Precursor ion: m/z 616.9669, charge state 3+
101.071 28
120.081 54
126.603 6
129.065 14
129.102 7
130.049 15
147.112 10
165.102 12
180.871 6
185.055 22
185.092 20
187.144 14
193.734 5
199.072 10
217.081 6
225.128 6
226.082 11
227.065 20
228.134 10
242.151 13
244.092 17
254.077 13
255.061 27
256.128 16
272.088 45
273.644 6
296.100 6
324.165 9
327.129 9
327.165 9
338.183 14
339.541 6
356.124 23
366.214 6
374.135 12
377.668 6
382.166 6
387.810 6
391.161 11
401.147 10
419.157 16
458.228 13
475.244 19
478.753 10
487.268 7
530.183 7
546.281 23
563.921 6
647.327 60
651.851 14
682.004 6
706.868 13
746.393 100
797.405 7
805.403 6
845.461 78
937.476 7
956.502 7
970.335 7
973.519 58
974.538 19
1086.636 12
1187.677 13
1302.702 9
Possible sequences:
1. [+42.0106]-DNFQDTLQVVTAHYR	0.99
Modified residues: acetylation on the N-terminus; Error: -0.7 ppm; Matched intensity: 68%; From protein: Endothelin-converting enzyme 1 (ECE1, P42892); Neutral mass: 1847.879 Da; Residues whose order the peaks leave open: D1-N2, D5-L7, Y14-R15
Assignments:
y2: 338.183
y3: 475.244
y4: 546.281
y4++: 273.644
y5: 647.327
y5++: 324.165
y6: 746.393
y7: 845.461
y8: 973.519
y8++: 487.268
y11: 1302.702
y11++: 651.851
b2: 272.088
b3: 419.157
y8-NH3: 956.502
y8-NH3++: 478.753
y12-H2O++: 706.868
b2-H2O: 254.077
b2-NH3: 255.061
b3-H2O: 401.147
b4-NH3: 530.183
a1: 130.049
a2: 244.092
a3: 391.161
internal DT-H2O: 199.072
internal DT: 217.081
internal QV: 228.134
internal LQ: 242.151
internal QDTL: 458.228
imm Q: 101.071
imm F: 120.081

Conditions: The sample derives from Homo sapiens. Proteolytic enzyme: trypsin. Fragmentation mode: HCD.